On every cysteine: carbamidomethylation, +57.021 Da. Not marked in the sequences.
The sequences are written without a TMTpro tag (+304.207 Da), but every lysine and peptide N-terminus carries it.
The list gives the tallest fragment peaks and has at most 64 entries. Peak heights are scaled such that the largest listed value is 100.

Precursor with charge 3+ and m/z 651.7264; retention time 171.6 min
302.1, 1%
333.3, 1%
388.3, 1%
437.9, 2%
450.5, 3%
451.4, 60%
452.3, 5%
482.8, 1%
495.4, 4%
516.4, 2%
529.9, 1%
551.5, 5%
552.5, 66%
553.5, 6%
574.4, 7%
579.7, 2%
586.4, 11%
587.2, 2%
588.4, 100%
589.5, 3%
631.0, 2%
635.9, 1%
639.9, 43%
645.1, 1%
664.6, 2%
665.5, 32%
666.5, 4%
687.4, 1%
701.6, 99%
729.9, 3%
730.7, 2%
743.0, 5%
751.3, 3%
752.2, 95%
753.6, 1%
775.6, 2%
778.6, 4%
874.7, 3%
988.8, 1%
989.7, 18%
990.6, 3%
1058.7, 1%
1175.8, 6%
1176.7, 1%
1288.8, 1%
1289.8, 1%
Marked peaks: 451.4 is y(1)+ +K, 552.5 is y(2)+ +T, 665.5 is y(3)+ +I, 778.6 is y(4)+ +L, 775.6 is b(4)+, 874.7 is b(5)+ +V, 437.9 is b(5)++, 989.7 is b(6)+ +D, 495.4 is b(6)++, 1175.8 is b(7)+ +W, 588.4 is b(7)++, 1288.8 is b(8)+ +L, 701.6 is b(9)++ +I, 752.2 is b(10)++ +T, 579.7 is b(7)-H2O++, 743.0 is b(10)-H2O++, 452.3 is y(1)+ M+1, 553.5 is y(2)+ M+1, 666.5 is y(3)+ M+1, 990.6 is b(6)+ M+1, 1176.7 is b(7)+ M+1
Leading candidate: VLEEVDWLITK (prob. 0.99)
Modifications: only the fixed ones; Mass error: +4.8 ppm; Matched intensity: 84%; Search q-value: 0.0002; Protein match: Fanconi anemia group I protein (FANCI, Q9NVI1); Position in protein: 1095-1105; Observed mass: 1952.157 Da

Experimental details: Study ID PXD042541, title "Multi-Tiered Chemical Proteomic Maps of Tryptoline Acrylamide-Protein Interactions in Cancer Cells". The sample was prepared from Homo sapiens. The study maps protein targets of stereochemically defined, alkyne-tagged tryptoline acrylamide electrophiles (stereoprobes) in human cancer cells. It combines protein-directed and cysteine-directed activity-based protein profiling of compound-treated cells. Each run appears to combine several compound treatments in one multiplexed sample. Conditions of this sample: strain: Ramos; material: cells. The digestion used trypsin. Fragmentation technique: CID. The fragment scans are low resolution (about ±0.5 m/z).